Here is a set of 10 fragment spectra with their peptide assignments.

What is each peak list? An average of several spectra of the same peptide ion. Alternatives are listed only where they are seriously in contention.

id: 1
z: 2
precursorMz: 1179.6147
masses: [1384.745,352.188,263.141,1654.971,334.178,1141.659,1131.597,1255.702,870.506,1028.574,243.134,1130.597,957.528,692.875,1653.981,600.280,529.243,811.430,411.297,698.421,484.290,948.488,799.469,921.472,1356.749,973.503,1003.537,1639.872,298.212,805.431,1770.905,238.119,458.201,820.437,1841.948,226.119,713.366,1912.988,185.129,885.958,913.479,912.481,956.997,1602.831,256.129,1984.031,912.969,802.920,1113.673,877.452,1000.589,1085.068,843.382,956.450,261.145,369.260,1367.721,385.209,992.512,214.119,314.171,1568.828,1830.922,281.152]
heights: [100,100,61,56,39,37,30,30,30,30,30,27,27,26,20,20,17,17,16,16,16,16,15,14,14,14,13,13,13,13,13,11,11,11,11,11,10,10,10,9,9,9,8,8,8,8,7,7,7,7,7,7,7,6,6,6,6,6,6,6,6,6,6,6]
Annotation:
mz,ion
261.145,y2 +EL
973.503,y10
369.260,b3 +RIV
484.290,b4 +D
698.421,b6 +TL
799.469,b7 +T
870.506,b8 +A
1028.574,b10 +SA
1141.659,b11 +L
243.134,y2-H2O
1367.721,b13-H2O
877.452,b17-H2O^2
912.969,b18-H2O^2
948.488,b19-H2O^2
1000.589,a10
1113.673,a11
214.119,internal AAA
238.119,internal PSA-H2O
256.129,internal PSA
314.171,internal ALE
385.209,internal AALE
458.201,internal PSAMA
529.243,internal PSAMAA
913.479,b18-H2O^2 iso1
Putative IDs:
1. RIVDTLTASALN[Deamidated]EPSAMAAALEL | very likely

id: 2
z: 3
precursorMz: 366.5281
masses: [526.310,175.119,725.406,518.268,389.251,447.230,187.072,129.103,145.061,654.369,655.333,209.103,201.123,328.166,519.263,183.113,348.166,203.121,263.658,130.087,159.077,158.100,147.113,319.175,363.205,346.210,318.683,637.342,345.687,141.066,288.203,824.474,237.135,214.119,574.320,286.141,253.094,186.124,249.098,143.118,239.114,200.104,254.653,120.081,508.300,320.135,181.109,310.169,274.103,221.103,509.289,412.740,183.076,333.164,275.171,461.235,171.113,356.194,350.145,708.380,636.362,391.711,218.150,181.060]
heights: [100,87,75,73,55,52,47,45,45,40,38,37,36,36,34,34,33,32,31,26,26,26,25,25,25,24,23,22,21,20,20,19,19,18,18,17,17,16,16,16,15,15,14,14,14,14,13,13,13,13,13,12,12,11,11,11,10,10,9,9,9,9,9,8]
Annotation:
mz,ion
175.119,y1 +R
288.203,y2 +L
389.251,y3 +T
526.310,y4 +H
263.658,y4^2
654.369,y5 +Q
725.406,y6 +A
363.205,y6^2
824.474,y7 +V
412.740,y7^2
145.061,b2 +SG
274.103,b3 +E
186.124,y3-H2O^2
508.300,y4-H2O
254.653,y4-H2O^2
636.362,y5-H2O
637.342,y5-NH3
318.683,y5-H2O^2
319.175,y5-NH3^2
708.380,y6-NH3
143.118,internal VA-CO
159.077,internal GE-CO
171.113,internal VA
187.072,internal GE
200.104,internal AQ
221.103,internal HT-H2O
239.114,internal HT
286.141,internal GEV
Putative IDs:
1. SGEVAQHTLR | near certain

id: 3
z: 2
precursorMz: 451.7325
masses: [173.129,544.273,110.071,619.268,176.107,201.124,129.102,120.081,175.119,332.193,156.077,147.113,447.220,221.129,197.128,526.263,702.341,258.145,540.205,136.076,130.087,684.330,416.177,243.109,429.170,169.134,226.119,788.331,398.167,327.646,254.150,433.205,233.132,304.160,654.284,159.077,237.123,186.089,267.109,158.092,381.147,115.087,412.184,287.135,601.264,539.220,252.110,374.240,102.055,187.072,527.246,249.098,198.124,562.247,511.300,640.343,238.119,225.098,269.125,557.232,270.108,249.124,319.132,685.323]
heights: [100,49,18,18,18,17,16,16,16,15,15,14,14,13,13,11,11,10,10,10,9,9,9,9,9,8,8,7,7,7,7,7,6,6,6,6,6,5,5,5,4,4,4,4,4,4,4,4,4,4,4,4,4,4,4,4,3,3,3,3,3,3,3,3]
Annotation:
mz,ion
147.113,y1 +K
332.193,y3 +GQ
447.220,y4 +N[Deamidated]
544.273,y5 +P
702.341,y7 +GT
201.124,b2 +SL
258.145,b3 +G
129.102,y1-H2O
130.087,y1-NH3
527.246,y5-NH3
684.330,y7-H2O
173.129,a2
158.092,internal GQ-CO
159.077,internal GT
186.089,internal GQ
270.108,internal PN[Deamidated]G
398.167,internal PN[Deamidated]GQ
685.323,y7-H2O iso1
Putative IDs:
1. SLGTPN[Deamidated]GQK | near certain

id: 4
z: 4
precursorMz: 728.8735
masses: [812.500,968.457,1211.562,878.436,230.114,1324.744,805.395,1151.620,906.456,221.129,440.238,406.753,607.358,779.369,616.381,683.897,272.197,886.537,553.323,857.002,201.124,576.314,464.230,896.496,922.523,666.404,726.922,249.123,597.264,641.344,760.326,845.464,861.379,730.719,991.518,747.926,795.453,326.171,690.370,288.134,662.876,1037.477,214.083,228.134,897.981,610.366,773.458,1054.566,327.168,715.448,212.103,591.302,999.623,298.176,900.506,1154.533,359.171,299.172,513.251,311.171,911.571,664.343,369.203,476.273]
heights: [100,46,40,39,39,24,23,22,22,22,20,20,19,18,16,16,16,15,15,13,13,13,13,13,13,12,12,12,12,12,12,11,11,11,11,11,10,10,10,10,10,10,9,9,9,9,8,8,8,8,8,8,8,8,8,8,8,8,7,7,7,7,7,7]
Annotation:
mz,ion
369.203,y3 +HGR
440.238,y4 +A
553.323,y5 +I
666.404,y6 +L
795.453,y7 +E
896.496,y8 +T
1054.566,y10 +SA
1151.620,y11 +P
576.314,y11^2
230.114,b3 +SAA
327.168,b4 +P
906.456,y17-H2O^2
212.103,b3-H2O
664.343,b12-H2O^2
299.172,a4
311.171,internal PNV
359.171,internal FPN
Putative IDs:
1. SAAPEIRFPNVYGIDMPSATELIAHGR | very likely

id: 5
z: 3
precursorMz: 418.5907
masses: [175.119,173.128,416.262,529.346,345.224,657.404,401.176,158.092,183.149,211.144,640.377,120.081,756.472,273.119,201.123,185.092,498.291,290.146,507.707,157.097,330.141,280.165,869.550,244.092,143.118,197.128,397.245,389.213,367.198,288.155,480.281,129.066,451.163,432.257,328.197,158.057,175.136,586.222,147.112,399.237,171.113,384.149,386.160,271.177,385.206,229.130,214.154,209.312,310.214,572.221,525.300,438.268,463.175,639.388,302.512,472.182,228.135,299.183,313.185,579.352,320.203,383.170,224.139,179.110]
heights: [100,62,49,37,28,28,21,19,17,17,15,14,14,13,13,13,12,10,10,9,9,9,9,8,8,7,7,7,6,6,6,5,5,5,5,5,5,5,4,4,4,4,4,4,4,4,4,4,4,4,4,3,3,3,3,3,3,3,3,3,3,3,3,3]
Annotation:
mz,ion
175.119,y1 +R
345.224,y3 +GI
416.262,y4 +A
529.346,y5 +L
657.404,y6 +Q
756.472,y7 +V
869.550,y8 +L
201.123,b2 +SL
288.155,b3 +S
385.206,b4 +P
498.291,b5 +L
158.092,y1-NH3
271.177,y2-NH3
328.197,y3-NH3
399.237,y4-NH3
640.377,y6-NH3
367.198,b4-H2O
480.281,b5-H2O
579.352,b6-H2O
173.128,a2
129.066,internal AG
143.118,internal GI-CO
157.097,internal SP-CO
171.113,internal GI
183.149,internal PL-CO
185.092,internal SP
211.144,internal PL
228.135,internal VQ
310.214,internal PLV
313.185,internal QLA
397.245,internal SPLV
438.268,internal PLVQ
Putative IDs:
1. SLSPLVQLAGIR | near certain

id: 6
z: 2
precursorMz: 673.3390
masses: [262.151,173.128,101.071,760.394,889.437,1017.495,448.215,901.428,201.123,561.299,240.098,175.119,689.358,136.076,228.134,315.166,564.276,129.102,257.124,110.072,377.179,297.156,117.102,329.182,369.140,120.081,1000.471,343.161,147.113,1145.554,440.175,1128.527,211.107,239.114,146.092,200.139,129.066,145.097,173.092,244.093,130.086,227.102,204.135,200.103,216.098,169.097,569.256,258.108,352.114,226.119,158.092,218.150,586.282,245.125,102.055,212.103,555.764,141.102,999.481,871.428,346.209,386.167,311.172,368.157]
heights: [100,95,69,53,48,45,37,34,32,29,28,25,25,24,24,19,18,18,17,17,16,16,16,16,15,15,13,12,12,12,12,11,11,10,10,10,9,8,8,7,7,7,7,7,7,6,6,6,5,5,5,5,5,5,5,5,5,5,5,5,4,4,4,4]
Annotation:
mz,ion
175.119,y1 +R
262.151,y2 +S
377.179,y3 +D
448.215,y4 +A
561.299,y5 +I
689.358,y6 +Q
760.394,y7 +A
889.437,y8 +E
1017.495,y9 +Q
1145.554,y10 +Q
201.123,b2 +SL
329.182,b3 +Q
586.282,b5 +QE
158.092,y1-NH3
245.125,y2-NH3
871.428,y8-H2O
999.481,y9-H2O
1000.471,y9-NH3
1128.527,y10-NH3
564.276,y10-H2O^2
311.172,b3-H2O
569.256,b5-NH3
173.128,a2
200.103,internal AQ
240.098,internal QE-H2O
257.124,internal QQ
258.108,internal QE
368.157,internal QQE-H2O
386.167,internal QQE
101.071,Imm-Q
102.055,Imm-E
Putative IDs:
1. SLQQEAQIADSR | near certain

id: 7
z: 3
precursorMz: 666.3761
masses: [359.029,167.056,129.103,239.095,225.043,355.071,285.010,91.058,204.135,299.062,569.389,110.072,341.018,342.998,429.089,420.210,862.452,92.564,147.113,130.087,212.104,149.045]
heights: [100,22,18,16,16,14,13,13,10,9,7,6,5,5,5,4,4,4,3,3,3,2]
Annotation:
mz,ion
147.113,y1 +K
204.135,y2 +G
420.210,y4 +SE
862.452,y8
569.389,b5
129.103,y1-H2O
130.087,y1-NH3
Putative IDs:
1. RGKVKPNQQVTIIDSEGK | very likely

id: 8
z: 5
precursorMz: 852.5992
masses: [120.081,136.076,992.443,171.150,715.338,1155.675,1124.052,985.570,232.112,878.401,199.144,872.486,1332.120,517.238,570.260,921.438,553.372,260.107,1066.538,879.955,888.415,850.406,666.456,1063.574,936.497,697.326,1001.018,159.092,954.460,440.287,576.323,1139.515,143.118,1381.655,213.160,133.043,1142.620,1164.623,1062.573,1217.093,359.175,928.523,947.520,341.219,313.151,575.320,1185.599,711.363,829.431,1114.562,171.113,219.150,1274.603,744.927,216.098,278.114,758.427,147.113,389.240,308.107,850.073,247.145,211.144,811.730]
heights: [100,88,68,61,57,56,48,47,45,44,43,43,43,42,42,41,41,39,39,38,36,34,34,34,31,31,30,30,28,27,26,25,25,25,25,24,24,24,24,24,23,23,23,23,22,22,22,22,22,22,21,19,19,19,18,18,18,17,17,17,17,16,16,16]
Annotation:
mz,ion
711.363,y12^2
829.431,y14^2 +HV
879.955,y15^2 +T
936.497,y16^2 +I
1001.018,y17^2 +E
1066.538,y18^2 +M
1124.052,y19^2 +D
1217.093,y20^2 +W
811.730,y20^3
1274.603,y21^2 +D
850.073,y21^3
1332.120,y22^2 +D
888.415,y22^3
1381.655,y23^2 +V
921.438,y23^3
954.460,y24^3 +V
517.238,b5
715.338,b7 +PT
878.401,b8 +Y
992.443,b9 +N
1139.515,b10 +F
570.260,b10^2
697.326,b7-H2O
850.406,a8
171.150,internal VV-CO
199.144,internal VV
213.160,internal VI
216.098,internal NT
232.112,internal C[Carbamidomethyl]V-CO
260.107,internal C[Carbamidomethyl]V
278.114,internal YN
308.107,internal FC[Carbamidomethyl]
313.151,internal NTP
359.175,internal C[Carbamidomethyl]VV
120.081,Imm-F
133.043,Imm-C(cam)
136.076,Imm-Y
159.092,Imm-W
Putative IDs:
1. RTDGSPTYNFC[Carbamidomethyl]VVVDDWDMEITHVIRGEDHINNTPR | very likely

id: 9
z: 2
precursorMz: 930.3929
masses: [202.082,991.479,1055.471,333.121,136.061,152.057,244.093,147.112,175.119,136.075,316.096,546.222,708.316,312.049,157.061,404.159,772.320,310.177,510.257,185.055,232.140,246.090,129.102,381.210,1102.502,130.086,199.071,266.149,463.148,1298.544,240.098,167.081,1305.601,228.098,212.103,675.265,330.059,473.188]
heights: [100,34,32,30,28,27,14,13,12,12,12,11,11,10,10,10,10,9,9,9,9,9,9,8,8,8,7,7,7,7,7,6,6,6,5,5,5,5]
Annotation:
mz,ion
147.112,y1 +K
310.177,y2 +Y
381.210,y3 +A
510.257,y4 +E
772.320,y6 +M[Oxidation]D
1055.471,y9 +PSV
1298.544,y11 +DQ
202.082,b2 +SN
333.121,b3 +M
404.159,b4 +A
129.102,y1-H2O
130.086,y1-NH3
708.316,y6-CH4SO
991.479,y9-CH4SO
1305.601,y12-CH4SO
185.055,b2-NH3
316.096,b3-NH3
473.188,b5-H2O
244.093,internal DQ
246.090,internal NM
463.148,internal M[Oxidation]DEA
546.222,internal PSVM[Oxidation]D
675.265,internal PSVM[Oxidation]DE
136.075,Imm-Y
Putative IDs:
1. SNMASADQPSVM[Oxidation]DEAYK | near certain

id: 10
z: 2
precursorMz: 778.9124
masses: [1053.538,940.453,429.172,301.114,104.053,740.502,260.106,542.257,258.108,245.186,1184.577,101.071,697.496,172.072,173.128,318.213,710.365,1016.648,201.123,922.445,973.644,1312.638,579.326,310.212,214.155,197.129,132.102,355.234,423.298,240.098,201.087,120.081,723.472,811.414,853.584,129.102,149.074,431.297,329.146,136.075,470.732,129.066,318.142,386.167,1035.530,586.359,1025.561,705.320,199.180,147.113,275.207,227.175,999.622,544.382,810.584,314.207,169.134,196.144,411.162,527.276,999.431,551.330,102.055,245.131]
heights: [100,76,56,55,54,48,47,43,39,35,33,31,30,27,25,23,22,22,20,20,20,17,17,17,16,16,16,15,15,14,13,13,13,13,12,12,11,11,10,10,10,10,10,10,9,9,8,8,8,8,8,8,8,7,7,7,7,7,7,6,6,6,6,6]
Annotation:
mz,ion
132.102,y1 +L
245.186,y2 +L
201.123,b2 +SL
314.207,b3 +I
579.326,b6 +AGH
710.365,b7 +M
811.414,b8 +T
940.453,b9 +E
470.732,b9^2
1053.538,b10 +I
527.276,b10^2
1184.577,b11 +M
1312.638,b12 +Q
227.175,y2-H2O
355.234,y3-H2O
922.445,b9-H2O
1035.530,b10-H2O
173.128,a2
551.330,a6
101.071,Imm-Q
102.055,Imm-E
104.053,Imm-M
Putative IDs:
1. SLIAGHMTEIMQLL | near certain

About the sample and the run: The sample material stems from Escherichia coli. Fragmentation | HCD.